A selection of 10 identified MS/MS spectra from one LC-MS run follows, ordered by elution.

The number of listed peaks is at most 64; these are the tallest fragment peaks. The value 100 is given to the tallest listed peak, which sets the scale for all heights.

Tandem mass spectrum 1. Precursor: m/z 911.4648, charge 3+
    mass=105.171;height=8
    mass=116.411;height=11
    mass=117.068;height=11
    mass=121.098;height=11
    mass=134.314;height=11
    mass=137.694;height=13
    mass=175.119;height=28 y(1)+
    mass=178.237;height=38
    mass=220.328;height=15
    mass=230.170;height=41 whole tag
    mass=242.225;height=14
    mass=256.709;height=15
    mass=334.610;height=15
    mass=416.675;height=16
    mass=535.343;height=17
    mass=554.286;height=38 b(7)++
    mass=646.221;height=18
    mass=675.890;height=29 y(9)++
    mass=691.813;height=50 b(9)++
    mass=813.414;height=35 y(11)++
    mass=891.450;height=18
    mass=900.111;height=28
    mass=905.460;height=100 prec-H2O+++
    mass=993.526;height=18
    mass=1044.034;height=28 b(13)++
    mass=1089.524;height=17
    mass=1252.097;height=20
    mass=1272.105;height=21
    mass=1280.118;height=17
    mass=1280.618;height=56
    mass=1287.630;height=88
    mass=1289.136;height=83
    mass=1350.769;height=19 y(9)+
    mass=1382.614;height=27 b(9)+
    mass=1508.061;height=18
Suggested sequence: (+229.16)-YNISREDC(+57.02)DK(+229.16)YALQSQQR
Posterior probability: 0.90
Calculated mass: 2731.3754 Da; Explained intensity: 40%

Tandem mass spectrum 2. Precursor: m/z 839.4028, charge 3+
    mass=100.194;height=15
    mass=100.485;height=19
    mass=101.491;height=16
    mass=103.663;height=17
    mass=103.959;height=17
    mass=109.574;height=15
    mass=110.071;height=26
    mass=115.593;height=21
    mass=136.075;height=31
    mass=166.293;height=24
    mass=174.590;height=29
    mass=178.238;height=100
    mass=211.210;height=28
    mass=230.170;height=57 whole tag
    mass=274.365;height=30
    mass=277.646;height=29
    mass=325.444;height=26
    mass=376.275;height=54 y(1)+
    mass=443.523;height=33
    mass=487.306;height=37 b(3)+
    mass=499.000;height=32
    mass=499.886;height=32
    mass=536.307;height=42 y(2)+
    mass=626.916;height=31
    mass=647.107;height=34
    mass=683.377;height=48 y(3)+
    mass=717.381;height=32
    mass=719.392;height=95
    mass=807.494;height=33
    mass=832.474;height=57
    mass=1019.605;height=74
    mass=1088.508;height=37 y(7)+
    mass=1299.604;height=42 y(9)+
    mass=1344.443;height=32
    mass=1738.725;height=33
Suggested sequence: (+229.16)-GTVPGITSC(+57.02)DPNSGTC(+57.02)FC(+57.02)K(+229.16)
Posterior probability: 0.90
Calculated mass: 2515.1911 Da; Explained intensity: 25%

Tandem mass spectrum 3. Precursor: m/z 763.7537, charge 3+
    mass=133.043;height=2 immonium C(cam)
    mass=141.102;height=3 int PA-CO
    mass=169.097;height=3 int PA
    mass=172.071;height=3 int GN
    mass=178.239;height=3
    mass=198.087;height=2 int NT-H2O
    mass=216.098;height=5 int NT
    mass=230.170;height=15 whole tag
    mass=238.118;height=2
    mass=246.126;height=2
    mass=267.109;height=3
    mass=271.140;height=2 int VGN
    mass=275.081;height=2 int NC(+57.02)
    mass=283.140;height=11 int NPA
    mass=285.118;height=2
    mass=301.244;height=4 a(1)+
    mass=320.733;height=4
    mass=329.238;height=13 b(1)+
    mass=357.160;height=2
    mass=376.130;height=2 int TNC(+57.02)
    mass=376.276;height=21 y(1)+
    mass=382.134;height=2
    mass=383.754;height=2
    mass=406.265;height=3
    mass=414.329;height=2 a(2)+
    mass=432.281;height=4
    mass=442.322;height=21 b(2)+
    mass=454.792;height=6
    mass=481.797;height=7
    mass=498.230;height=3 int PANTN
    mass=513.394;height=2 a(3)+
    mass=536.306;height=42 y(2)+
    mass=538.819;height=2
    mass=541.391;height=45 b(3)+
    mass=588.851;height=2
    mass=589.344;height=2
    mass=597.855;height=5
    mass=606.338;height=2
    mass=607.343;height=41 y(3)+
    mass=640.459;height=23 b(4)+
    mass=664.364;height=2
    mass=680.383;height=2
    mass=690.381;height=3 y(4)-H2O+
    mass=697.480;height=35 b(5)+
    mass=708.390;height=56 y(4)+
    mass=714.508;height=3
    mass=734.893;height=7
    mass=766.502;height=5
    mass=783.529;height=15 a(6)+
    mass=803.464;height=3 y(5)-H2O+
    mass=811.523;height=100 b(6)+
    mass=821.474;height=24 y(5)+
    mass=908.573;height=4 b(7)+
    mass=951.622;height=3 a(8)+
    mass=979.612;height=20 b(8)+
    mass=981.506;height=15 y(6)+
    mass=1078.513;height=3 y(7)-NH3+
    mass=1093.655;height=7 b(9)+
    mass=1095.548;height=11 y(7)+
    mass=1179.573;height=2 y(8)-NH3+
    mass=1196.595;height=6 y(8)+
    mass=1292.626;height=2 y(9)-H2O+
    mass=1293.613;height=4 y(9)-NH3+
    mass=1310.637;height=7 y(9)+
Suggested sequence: (+229.16)-VIVVGNPANTNC(+57.02)LTAC(+57.02)K(+229.16)
Posterior probability: 0.99
Calculated mass: 2288.2387 Da; Explained intensity: 89%

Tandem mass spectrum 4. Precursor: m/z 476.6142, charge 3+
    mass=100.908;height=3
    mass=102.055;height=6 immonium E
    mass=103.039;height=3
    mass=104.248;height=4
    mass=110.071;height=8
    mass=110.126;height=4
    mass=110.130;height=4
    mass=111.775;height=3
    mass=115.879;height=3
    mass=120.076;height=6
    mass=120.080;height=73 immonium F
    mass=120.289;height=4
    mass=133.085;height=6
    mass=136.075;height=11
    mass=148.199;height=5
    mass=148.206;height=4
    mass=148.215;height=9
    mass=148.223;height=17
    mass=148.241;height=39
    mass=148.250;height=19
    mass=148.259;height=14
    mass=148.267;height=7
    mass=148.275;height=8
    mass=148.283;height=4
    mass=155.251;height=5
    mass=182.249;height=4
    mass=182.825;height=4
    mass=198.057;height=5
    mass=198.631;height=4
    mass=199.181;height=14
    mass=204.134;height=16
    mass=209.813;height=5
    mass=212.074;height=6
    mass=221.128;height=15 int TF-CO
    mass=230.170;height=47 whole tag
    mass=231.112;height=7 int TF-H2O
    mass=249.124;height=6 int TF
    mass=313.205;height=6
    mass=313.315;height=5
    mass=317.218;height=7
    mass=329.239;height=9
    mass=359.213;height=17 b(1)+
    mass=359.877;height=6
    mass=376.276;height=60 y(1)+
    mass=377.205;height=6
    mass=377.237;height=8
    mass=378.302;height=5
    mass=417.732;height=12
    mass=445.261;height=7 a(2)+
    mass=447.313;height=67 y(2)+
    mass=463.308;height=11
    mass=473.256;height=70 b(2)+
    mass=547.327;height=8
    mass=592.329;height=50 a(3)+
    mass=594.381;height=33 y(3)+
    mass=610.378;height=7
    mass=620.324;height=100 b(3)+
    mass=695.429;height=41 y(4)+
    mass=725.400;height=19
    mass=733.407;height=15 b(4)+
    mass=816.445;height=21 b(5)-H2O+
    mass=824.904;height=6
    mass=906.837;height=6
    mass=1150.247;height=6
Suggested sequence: (+229.16)-ENFITFAK(+229.16)
Posterior probability: 0.99
Calculated mass: 1426.8226 Da; Explained intensity: 63%

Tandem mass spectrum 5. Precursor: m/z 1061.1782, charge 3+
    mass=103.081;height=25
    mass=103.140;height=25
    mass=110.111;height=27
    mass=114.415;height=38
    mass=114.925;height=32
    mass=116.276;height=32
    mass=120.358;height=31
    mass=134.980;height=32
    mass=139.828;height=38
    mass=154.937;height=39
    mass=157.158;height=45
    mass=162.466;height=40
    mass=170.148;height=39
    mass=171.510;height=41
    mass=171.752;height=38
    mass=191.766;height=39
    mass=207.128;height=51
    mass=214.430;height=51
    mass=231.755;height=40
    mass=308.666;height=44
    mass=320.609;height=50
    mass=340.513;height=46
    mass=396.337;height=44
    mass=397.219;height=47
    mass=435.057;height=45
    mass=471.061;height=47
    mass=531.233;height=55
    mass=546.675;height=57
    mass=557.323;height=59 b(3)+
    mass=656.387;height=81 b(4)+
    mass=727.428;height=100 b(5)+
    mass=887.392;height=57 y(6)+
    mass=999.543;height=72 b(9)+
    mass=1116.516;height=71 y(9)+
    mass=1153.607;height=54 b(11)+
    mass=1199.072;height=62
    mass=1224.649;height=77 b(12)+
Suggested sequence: (+229.16)-QAQVATGGGPGAPPGSQPDYSAAWAEYYR
Posterior probability: 0.90
Calculated mass: 3180.5104 Da; Explained intensity: 32%

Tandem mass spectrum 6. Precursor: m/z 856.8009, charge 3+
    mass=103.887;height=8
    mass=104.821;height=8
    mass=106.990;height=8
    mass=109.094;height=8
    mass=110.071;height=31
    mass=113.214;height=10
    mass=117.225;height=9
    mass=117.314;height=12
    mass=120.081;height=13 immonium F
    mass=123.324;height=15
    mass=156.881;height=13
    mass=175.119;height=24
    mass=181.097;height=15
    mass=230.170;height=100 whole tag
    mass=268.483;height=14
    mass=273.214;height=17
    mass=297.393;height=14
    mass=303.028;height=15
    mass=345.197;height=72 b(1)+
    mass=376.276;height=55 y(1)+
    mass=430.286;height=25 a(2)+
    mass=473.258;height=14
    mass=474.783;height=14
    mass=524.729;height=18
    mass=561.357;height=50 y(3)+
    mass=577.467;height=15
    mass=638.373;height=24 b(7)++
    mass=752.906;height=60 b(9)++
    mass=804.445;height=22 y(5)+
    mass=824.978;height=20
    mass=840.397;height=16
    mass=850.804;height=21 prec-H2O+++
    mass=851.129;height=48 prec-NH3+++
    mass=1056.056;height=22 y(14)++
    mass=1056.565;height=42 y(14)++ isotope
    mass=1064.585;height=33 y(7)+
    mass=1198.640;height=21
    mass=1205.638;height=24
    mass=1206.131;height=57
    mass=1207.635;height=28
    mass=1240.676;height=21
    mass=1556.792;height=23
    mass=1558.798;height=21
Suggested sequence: (+229.16)-DLPTFK(+229.16)DNDFLNEGQK(+229.16)
Posterior probability: 0.90
Calculated mass: 2567.3840 Da; Explained intensity: 53%

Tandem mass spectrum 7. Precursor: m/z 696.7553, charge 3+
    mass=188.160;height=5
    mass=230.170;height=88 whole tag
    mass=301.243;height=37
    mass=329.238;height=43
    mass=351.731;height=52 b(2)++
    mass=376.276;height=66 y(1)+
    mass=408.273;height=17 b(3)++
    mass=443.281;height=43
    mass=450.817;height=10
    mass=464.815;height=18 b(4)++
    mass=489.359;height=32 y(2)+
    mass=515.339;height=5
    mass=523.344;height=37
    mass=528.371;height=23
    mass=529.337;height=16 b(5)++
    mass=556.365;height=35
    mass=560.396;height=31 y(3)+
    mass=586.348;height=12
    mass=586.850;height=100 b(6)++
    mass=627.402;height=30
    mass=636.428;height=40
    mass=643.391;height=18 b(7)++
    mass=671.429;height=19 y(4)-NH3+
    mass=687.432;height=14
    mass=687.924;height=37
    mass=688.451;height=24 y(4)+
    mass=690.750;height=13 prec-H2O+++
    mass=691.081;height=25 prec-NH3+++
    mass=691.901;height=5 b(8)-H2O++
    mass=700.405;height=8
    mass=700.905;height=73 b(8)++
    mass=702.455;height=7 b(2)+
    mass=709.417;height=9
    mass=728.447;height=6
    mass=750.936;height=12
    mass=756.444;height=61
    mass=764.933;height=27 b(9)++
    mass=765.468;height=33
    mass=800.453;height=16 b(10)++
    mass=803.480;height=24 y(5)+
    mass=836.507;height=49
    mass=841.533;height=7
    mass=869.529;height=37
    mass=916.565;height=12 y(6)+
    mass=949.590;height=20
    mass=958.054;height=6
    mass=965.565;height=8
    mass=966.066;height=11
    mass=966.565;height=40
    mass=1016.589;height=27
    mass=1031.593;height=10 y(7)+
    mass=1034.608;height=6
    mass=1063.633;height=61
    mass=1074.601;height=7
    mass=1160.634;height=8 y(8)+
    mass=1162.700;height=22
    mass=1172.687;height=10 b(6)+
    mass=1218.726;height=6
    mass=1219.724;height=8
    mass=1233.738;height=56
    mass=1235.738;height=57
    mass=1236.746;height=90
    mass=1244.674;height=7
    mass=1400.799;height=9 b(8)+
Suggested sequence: (+229.16)-K(+229.16)DILEDLDQALK(+229.16)
Posterior probability: 0.99
Calculated mass: 2087.2447 Da; Explained intensity: 41%

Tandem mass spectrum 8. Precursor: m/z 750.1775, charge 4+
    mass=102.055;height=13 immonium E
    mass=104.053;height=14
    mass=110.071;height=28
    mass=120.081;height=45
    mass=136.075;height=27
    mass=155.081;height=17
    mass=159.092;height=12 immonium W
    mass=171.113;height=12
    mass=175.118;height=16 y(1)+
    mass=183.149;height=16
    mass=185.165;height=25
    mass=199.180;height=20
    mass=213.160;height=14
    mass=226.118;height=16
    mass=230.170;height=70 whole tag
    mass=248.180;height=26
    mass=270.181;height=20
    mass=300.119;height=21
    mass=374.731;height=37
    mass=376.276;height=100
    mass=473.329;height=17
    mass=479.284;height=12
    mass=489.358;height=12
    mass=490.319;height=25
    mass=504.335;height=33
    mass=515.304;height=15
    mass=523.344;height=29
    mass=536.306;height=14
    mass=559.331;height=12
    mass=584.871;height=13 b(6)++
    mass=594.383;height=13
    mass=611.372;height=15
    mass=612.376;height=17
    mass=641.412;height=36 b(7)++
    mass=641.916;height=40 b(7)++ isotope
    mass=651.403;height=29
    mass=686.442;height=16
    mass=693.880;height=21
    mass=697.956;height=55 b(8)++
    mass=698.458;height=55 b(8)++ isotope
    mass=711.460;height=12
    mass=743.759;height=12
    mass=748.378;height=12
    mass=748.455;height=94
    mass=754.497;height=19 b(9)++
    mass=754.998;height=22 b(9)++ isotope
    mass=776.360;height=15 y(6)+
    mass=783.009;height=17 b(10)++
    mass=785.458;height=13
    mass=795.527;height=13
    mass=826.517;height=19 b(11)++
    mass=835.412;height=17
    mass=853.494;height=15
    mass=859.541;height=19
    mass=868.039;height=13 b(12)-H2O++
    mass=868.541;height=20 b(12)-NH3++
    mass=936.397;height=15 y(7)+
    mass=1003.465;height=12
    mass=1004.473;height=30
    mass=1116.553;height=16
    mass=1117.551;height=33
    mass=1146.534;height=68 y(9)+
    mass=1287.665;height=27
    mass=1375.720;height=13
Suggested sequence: (+229.16)-EEIK(+229.16)PILLLGSTVPLC(+57.02)SAQWER
Posterior probability: 0.90
Calculated mass: 2996.6775 Da; Explained intensity: 33%

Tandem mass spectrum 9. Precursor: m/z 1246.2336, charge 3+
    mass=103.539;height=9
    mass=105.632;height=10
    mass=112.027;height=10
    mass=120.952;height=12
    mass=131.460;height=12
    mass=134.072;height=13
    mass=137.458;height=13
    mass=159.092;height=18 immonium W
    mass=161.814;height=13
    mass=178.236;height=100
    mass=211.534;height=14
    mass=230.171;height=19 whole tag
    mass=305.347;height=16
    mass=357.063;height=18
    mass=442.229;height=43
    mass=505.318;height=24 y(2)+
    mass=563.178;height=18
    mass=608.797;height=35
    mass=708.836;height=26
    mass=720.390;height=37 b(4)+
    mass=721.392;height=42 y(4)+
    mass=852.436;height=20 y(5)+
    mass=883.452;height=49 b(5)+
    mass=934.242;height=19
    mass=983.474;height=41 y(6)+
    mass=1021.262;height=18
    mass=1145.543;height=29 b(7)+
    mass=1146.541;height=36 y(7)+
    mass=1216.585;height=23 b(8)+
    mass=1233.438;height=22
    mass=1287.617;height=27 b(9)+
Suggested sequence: (+229.16)-AQQYYFDAAEAEAWMSEQELYMMSEEK(+229.16)
Posterior probability: 0.90
Calculated mass: 3735.6825 Da; Explained intensity: 47%

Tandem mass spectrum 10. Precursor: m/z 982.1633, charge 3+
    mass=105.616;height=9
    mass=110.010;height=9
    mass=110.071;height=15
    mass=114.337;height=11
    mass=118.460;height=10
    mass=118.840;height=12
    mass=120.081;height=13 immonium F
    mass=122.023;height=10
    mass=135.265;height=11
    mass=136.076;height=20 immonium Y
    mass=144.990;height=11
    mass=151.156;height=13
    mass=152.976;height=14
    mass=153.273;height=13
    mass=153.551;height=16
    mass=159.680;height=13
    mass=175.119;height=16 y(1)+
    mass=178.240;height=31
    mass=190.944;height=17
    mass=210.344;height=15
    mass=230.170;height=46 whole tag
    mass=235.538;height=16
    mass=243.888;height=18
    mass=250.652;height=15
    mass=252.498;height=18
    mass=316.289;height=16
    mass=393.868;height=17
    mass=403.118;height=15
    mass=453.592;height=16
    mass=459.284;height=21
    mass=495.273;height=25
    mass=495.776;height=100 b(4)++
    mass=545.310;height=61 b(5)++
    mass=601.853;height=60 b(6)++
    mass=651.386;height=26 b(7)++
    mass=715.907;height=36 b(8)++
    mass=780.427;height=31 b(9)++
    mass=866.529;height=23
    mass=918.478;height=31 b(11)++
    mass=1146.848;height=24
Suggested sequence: (+229.16)-K(+229.16)QC(+57.02)DVLVEEFEEVIEDWYR
Posterior probability: 0.90
Calculated mass: 2943.4730 Da; Explained intensity: 49%

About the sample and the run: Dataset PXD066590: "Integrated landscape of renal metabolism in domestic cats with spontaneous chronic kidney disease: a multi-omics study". The material is from Felis catus. Conditions of this sample: material: kidney medulla. Protease for the digest: trypsin. Instrument | Orbitrap Fusion Lumos.